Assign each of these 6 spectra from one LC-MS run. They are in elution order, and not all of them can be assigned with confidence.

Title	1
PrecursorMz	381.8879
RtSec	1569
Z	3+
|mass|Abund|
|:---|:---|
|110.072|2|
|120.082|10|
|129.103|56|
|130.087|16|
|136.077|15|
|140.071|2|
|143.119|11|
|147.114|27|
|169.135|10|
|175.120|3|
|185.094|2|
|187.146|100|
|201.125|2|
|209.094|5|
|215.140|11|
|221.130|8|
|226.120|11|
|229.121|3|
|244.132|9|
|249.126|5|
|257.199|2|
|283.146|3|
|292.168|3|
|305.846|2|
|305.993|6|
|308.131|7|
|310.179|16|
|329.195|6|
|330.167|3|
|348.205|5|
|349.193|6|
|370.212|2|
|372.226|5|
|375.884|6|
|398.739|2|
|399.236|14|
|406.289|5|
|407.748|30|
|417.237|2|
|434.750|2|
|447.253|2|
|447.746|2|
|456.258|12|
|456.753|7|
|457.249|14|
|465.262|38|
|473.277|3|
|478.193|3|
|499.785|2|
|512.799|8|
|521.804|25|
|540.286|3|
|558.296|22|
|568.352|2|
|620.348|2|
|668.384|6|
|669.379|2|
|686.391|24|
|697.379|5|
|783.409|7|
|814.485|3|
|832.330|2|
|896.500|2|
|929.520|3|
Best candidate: TLDKKTFYK (0.95)
Modifications: none
Peaks accounted for: imm. F at 120.082, y1-H2O at 129.103, y1-NH3 at 130.087, imm. Y at 136.077, y1 at 147.114, a2 at 187.146, int LD-CO at 201.125, b2 at 215.140, int TF-CO at 221.130, int LD at 229.121, int DK at 244.132, int TF at 249.126, int KK at 257.199, y2-H2O at 292.168, y2 at 310.179, b3 at 330.167, y8^3+ at 348.205, int DKK at 372.226, prec-H2O^3+ at 375.884, y6-H2O^2+ at 398.739, y6-NH3^2+ at 399.236, y6^2+ at 407.748, y7-H2O^2+ at 456.258, y7-NH3^2+ at 456.753, y3 at 457.249, y7^2+ at 465.262, int DKKT at 473.277, y8-H2O^2+ at 512.799, y8^2+ at 521.804, y4-H2O at 540.286, y4 at 558.296, b5-H2O at 568.352, y5-H2O at 668.384, y5 at 686.391, y6 at 814.485, y7 at 929.520

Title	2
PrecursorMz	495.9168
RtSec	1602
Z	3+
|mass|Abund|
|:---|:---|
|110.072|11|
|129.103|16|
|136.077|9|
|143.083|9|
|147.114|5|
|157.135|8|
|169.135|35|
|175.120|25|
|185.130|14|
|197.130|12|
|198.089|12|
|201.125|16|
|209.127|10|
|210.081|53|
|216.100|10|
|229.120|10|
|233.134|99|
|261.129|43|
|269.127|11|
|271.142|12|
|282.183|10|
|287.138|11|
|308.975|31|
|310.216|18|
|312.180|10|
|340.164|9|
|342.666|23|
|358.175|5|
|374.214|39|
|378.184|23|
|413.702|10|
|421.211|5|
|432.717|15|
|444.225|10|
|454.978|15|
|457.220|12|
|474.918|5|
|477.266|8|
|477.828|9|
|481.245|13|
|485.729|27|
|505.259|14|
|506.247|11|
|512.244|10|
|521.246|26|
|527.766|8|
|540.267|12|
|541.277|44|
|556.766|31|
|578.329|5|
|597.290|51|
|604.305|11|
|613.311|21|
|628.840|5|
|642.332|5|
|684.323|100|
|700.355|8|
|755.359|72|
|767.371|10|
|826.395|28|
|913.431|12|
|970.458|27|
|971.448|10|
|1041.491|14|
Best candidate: M[Oxidation]LLAAGSAASGNNHR (0.99)
Modifications: oxidation on M1
Peaks accounted for: imm. H at 110.072, int AA at 143.083, int LA-CO at 157.135, y1 at 175.120, int LA at 185.130, b2-CH4SO at 197.130, int AGS-H2O at 198.089, int AGS at 216.100, a2 at 233.134, b2 at 261.129, int AAGS at 287.138, b3-CH4SO at 310.216, y2 at 312.180, y6^2+ at 342.666, b3 at 374.214, y7^2+ at 378.184, y8^2+ at 413.702, y9^2+ at 457.220, y10^2+ at 485.729, y11-H2O^2+ at 512.244, y11^2+ at 521.246, y4 at 540.267, y12^2+ at 556.766, y5 at 597.290, y13-H2O^2+ at 604.305, y13^2+ at 613.311, b7-H2O at 642.332, y6 at 684.323, y7 at 755.359, y8 at 826.395, y9 at 913.431, y10 at 970.458, y11 at 1041.491

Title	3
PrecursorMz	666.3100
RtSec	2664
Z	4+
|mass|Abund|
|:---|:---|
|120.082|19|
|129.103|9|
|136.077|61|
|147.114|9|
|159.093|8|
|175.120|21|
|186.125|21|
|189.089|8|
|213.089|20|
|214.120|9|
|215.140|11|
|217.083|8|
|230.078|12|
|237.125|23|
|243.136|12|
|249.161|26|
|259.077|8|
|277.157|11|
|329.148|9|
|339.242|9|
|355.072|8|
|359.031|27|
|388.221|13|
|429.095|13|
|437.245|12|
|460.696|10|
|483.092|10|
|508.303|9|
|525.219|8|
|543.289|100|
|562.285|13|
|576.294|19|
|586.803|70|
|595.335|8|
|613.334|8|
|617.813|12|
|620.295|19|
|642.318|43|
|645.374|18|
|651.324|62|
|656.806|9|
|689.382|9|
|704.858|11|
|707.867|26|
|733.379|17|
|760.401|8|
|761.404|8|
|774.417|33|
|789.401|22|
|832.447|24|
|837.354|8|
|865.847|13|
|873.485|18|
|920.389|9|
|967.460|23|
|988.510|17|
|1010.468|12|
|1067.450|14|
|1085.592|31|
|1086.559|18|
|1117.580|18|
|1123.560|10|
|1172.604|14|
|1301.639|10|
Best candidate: EM[Oxidation]EKSSFTEYIESPDVENEVKR (0.90)
Modifications: oxidation on M2
Peaks accounted for: imm. F at 120.082, imm. Y at 136.077, y1 at 175.120, int ES-CO at 189.089, b2-CH4SO at 213.089, int IE-CO at 215.140, int ES at 217.083, int IE at 243.136, int YI-CO at 249.161, b2-H2O at 259.077, int YI at 277.157, y7^2+ at 437.245, y9^2+ at 543.289, y10^2+ at 586.803, y11-H2O^2+ at 642.318, y5 at 645.374, y11^2+ at 651.324, y12^2+ at 707.867, y6 at 774.417, y13^2+ at 789.401, b7-H2O at 837.354, y7 at 873.485, y8 at 988.510, b9-H2O at 1067.450, y10 at 1172.604, y11 at 1301.639

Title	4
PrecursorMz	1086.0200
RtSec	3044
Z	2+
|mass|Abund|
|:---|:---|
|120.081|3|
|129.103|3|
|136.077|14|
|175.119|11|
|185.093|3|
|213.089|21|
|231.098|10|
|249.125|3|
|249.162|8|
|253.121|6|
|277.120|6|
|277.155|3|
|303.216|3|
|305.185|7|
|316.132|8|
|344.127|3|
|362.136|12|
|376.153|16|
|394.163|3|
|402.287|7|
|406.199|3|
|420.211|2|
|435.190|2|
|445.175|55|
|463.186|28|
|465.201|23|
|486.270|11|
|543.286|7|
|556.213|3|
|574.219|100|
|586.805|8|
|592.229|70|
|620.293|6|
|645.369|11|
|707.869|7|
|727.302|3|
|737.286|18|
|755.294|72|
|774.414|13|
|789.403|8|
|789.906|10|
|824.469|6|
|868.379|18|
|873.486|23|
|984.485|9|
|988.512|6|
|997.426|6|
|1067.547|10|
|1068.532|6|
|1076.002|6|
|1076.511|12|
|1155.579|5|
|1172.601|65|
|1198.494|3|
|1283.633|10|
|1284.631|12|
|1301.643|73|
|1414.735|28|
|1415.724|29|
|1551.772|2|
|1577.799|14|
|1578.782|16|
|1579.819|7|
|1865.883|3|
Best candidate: [Acetyl]-SSFTEYIESPDVENEVKR (0.99)
Modifications: acetylation on the N-terminus
Peaks accounted for: imm. F at 120.081, imm. Y at 136.077, y1 at 175.119, y2 at 303.216, int TEY-H2O at 376.153, int TEY at 394.163, y3 at 402.287, int EYI at 406.199, b4 at 465.201, y9^2+ at 543.286, y10^2+ at 586.805, y5 at 645.369, y12^2+ at 707.869, y6 at 774.414, y13^2+ at 789.403, y13^2+ isotope at 789.906, y7 at 873.486, y8 at 988.512, y9-H2O at 1067.547, y9-NH3 at 1068.532, y10-NH3 at 1155.579, y10 at 1172.601, y11-H2O at 1283.633, y11-NH3 at 1284.631, y11 at 1301.643, y12 at 1414.735, y13 at 1577.799

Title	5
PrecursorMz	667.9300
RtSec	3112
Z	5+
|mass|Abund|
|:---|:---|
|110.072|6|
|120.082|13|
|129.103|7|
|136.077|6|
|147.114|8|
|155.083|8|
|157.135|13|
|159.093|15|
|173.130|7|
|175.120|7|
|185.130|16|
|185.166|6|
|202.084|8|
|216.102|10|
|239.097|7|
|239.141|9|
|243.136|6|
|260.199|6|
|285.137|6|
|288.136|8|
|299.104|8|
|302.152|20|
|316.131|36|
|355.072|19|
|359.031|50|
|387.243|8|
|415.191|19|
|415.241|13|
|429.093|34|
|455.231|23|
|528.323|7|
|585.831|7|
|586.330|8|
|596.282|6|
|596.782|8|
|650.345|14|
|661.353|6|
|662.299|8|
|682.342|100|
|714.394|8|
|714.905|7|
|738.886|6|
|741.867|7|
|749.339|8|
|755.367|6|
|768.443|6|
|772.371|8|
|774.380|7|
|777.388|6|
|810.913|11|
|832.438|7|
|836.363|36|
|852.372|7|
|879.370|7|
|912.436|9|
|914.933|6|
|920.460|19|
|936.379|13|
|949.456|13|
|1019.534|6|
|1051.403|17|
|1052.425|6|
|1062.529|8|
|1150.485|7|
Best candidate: WEVIAEDGTKEIESQGSIPGFLISSGM[Oxidation]SSHK (0.90)
Modifications: oxidation on M27
Peaks accounted for: imm. H at 110.072, imm. F at 120.082, y1-H2O at 129.103, y1 at 147.114, int PG at 155.083, int IA-CO at 157.135, imm. W at 159.093, int IA at 185.130, int EI at 243.136, a2 at 288.136, int PGF at 302.152, b2 at 316.131, y13^3+ at 455.231, int PGFLI at 528.323, y13-CH4SO^2+ at 650.345, y6 at 662.299, y13^2+ at 682.342, y14^2+ at 738.886, b13-H2O^2+ at 741.867, y16^2+ at 810.913, y8 at 836.363, y9 at 949.456, y10 at 1062.529

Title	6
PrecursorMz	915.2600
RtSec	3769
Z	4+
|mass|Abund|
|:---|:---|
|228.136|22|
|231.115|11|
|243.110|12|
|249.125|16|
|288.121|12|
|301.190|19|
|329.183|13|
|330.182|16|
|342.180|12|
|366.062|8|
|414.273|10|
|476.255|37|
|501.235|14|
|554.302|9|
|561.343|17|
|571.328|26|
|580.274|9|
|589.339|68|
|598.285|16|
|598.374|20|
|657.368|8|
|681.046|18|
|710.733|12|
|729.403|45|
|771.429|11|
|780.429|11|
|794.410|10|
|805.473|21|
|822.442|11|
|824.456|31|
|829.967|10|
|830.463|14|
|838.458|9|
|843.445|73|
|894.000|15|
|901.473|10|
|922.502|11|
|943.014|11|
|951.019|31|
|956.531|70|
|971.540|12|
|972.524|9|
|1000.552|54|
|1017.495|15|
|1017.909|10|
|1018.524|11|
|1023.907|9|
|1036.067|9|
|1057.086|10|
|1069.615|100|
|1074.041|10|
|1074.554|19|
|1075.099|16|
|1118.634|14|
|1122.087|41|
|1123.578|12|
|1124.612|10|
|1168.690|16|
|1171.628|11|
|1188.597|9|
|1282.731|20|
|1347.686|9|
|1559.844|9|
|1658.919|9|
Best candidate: FTVQIPPSQ[Deamidated]STPVKPVPATTAVQNVLINPSMIGPK (0.75) or FTVQIPPSQSTPVKPVPATTAVQ[Deamidated]NVLINPSMIGPK (0.10)
Positional isomers that this scan does not fully resolve.
Peaks accounted for (top candidate): int VQ at 228.136, b2-H2O at 231.115, int QN at 243.110, b2 at 249.125, y3 at 301.190, int TVQ at 329.183, b3-H2O at 330.182, int VQN at 342.180, y4 at 414.273, b4 at 476.255, a5 at 561.343, b5-H2O at 571.328, b5 at 589.339, y7 at 729.403, y8 at 843.445, b17-H2O^2+ at 894.000, y9 at 956.531, y30^3+ at 1023.907, y10 at 1069.615, b21^2+ at 1075.099, y11 at 1168.690, y12 at 1282.731

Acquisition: Sample origin: Homo sapiens. The digestion used trypsin. Peptide fragmentation: HCD.